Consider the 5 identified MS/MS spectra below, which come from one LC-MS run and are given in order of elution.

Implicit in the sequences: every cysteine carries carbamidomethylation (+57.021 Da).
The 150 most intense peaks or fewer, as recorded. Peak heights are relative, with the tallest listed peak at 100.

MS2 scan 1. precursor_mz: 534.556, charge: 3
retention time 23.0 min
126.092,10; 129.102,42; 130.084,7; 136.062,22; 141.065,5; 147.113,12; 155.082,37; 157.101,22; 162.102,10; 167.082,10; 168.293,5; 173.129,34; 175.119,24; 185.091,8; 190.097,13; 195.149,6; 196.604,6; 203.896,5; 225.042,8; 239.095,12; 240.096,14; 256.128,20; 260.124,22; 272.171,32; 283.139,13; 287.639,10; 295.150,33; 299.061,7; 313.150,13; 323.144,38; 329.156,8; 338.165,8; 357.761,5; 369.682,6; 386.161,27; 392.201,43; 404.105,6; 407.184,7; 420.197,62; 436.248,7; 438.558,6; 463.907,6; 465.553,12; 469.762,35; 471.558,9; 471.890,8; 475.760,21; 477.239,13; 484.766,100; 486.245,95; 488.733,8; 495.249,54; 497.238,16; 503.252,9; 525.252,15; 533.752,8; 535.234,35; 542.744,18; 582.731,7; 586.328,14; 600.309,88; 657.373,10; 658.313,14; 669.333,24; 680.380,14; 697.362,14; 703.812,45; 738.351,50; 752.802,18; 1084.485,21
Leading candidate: PGGAHPGTCS[Phospho]PSRPGS
Confidence: 0.95
Lower-ranked matches: none found
Interpreted peaks: y(6) at 600.309; b(5) at 420.197; y(15)-H3PO4++ at 703.812; a(5) at 392.201; GGAH internal at 323.144; b(2) at 155.082; y(7)-H3PO4 at 669.333; y(3) at 260.124; y(11)-H3PO4 at 1084.485; PGT internal at 256.128; y(15)++ at 752.802; y(11)-H3PO4++ at 542.744; b(4) at 283.139; b(7)++ at 287.639; y(5) at 503.252; b(8)++ at 338.165; b(8)-H2O++ at 329.156; y(11)-H2O++ at 582.731

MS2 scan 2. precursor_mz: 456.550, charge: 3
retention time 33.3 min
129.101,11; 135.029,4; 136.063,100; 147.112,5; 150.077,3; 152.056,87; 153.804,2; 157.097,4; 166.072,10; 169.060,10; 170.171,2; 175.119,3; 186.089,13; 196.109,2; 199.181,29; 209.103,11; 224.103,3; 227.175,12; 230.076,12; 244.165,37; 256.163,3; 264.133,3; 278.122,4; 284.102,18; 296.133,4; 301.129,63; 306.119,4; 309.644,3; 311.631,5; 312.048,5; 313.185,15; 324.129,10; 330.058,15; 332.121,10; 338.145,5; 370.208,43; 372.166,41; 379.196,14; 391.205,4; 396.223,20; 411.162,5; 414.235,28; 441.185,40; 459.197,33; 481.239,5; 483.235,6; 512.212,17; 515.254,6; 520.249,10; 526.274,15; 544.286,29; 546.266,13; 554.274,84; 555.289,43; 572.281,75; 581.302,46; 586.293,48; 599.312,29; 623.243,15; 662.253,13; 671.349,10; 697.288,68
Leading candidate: YHASLVGQTS[Phospho]PK
Confidence: 0.99
Lower-ranked matches: none found
Interpreted peaks: b(5)-H2O at 554.274; b(5) at 572.281; y(6) at 697.288; b(2) at 301.129; b(3) at 372.166; b(4)-H2O at 441.185; y(2) at 244.165; b(4) at 459.197; y(6)-H3PO4 at 599.312; a(5) at 544.286; y(4)-H3PO4 at 414.235; y(4) at 512.212; y(5)-NH3 at 623.243; y(3)-H3PO4 at 313.185; y(1)-H2O at 129.101; HA internal at 209.103; b(6) at 671.349; y(3) at 411.162; y(5)-H2O++ at 311.631; y(1) at 147.112; HAS-H2O internal at 278.122; HAS internal at 296.133; y(3)-H3PO4++ at 157.097

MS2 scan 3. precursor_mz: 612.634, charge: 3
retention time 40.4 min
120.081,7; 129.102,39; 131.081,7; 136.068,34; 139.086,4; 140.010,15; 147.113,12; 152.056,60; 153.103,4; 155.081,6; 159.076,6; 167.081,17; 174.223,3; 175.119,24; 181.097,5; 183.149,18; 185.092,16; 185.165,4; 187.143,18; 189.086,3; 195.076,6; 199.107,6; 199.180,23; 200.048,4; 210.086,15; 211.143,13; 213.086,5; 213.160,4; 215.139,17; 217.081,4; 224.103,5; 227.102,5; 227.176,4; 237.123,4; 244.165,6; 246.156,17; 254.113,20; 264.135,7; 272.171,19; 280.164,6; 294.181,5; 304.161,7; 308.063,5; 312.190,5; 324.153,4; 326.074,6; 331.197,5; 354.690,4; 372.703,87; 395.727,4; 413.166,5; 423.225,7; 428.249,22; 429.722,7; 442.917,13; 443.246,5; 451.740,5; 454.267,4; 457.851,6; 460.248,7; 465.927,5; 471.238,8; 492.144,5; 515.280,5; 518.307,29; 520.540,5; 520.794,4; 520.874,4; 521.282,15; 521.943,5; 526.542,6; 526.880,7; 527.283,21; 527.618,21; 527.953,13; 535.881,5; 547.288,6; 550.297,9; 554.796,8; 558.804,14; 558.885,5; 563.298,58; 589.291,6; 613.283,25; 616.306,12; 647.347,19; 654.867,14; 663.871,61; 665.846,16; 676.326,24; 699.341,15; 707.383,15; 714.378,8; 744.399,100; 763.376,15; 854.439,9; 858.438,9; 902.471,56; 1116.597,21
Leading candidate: ASS[Phospho]PSPLTIGTPESQRK
Confidence: 0.95
Lower-ranked matches: AS[Phospho]SPSPLTIGTPESQRK [0.05]
Same sequence; the site is what is uncertain.
Interpreted peaks (first sequence): y(6) at 744.399; y(6)++ at 372.703; y(12)++ at 663.871; y(8) at 902.471; y(1)-H2O at 129.102; y(4) at 518.307; y(10) at 1116.597; y(5) at 647.347; y(13)++ at 707.383; y(10)++ at 558.804; y(12)-H2O++ at 654.867; y(1) at 147.113; y(10)-NH3++ at 550.297; y(7)++ at 423.225; a(2) at 131.081; b(3) at 326.074; b(2) at 159.076; PLT-H2O internal at 294.181; PLT internal at 312.190; y(8)++ at 451.740; b(5)-H2O at 492.144; b(3)-H2O at 308.063

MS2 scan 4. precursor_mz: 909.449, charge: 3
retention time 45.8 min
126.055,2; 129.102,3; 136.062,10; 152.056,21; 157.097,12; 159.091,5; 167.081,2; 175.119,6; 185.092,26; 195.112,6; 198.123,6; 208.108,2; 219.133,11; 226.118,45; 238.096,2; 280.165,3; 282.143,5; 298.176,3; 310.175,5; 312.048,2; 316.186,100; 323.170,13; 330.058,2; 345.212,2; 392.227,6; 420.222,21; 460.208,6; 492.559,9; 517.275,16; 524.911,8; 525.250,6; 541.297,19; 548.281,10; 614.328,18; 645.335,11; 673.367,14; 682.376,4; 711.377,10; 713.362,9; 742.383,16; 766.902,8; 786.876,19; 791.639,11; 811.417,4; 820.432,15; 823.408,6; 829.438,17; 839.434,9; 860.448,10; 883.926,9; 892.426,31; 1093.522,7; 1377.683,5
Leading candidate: VISHDRDS[Phospho]PPPPPPPPPPPQPQPSL
Confidence: 0.85
Lower-ranked matches: none found
Interpreted peaks: y(3) at 316.186; b(8)-H3PO4 at 892.426; PPPQ internal at 420.222; y(5) at 541.297; PPPPPQ internal at 614.328; PPPPQ internal at 517.275; PPQ internal at 323.170; y(2) at 219.133; PPPQPQ internal at 645.335; PPQPQ internal at 548.281; b(20)++ at 1093.522; b(7) at 823.408; b(13)-H3PO4 at 1377.683; y(3)-H2O at 298.176

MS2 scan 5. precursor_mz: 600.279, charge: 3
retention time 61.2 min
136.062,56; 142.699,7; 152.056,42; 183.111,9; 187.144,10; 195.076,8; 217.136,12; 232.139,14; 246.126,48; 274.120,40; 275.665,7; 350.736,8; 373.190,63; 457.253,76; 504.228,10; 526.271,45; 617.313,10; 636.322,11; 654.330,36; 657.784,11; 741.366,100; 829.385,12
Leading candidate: CLVMLETLSQS[Phospho]PQGR
Confidence: 0.99
Lower-ranked matches: none found
Interpreted peaks: y(7)-H3PO4 at 741.366; y(4) at 457.253; b(3) at 373.190; a(2) at 246.126; y(5)-H3PO4 at 526.271; b(2) at 274.120; y(6)-H3PO4 at 654.330; y(2) at 232.139; b(7)-H2O at 829.385; b(5) at 617.313; b(4) at 504.228

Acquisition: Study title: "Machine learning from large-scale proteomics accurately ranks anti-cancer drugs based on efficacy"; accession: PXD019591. The analysed material came from Homo sapiens. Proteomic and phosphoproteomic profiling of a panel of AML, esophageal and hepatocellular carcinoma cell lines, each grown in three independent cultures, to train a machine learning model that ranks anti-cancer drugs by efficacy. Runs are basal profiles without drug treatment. Sample details: material: cancer cell line. Proteins were cut into peptides with trypsin. Measurements were performed with Q Exactive Plus as the instrument.